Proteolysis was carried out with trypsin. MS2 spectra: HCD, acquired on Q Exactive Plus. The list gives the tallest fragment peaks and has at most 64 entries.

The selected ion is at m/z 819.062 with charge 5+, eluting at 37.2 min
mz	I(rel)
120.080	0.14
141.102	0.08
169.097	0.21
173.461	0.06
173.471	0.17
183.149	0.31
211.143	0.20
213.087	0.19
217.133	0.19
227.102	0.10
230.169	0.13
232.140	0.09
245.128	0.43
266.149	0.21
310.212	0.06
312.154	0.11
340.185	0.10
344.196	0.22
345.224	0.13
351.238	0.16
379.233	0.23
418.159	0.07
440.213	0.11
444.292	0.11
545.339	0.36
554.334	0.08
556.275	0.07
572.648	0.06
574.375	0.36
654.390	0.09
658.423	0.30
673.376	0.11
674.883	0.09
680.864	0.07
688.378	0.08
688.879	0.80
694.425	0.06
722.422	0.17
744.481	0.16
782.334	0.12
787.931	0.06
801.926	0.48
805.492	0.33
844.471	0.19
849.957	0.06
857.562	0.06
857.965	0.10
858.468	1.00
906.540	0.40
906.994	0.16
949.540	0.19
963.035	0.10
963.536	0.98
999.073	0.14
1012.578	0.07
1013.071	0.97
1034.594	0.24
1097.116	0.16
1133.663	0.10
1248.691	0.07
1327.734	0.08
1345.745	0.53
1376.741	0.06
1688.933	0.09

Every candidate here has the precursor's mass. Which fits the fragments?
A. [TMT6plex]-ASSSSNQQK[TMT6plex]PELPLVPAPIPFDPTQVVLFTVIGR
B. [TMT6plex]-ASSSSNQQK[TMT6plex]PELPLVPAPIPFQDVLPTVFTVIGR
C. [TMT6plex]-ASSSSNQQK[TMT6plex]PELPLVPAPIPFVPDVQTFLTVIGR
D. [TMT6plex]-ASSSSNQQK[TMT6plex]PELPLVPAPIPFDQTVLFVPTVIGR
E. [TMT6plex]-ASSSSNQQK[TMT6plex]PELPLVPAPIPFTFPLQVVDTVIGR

C
The matched b and y ions number 14 for A, 13 for B, 21 for C, 13 for D and 13 for E.

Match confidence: 0.99
Assigned peaks:
858.468  b12^2+
963.536  b14^2+
1013.071  b15^2+
688.879  b9^2+
1345.745  y12
801.926  b11^2+
245.128  int(PF)
906.540  y8
545.339  y5
805.492  y7
183.149  int(LP-CO)
658.423  y6
1034.594  y9
379.233  int(PAPI)
344.196  int(PFV)
169.097  int(PA)
266.149  int(PAP)
211.143  int(LP)
217.133  int(PF-CO)
213.087  int(PD)
1097.116  b17^2+
906.994  b13^2+
120.080  immonium F
230.169  cleaved tag
345.224  y3
444.292  y4
440.213  int(PDVQ)
673.376  y12^2+
312.154  int(VPD)
1133.663  y10
340.185  int(PEL)
227.102  int(PE)
232.140  y2
1688.933  y15
1327.734  y12-H2O
141.102  int(PA-CO)
554.334  int(PIPFV)
556.275  int(PFVPD)
1248.691  y11
1376.741  b9
310.212  int(PLV)
787.931  y14-NH3^2+
849.957  b12-NH3^2+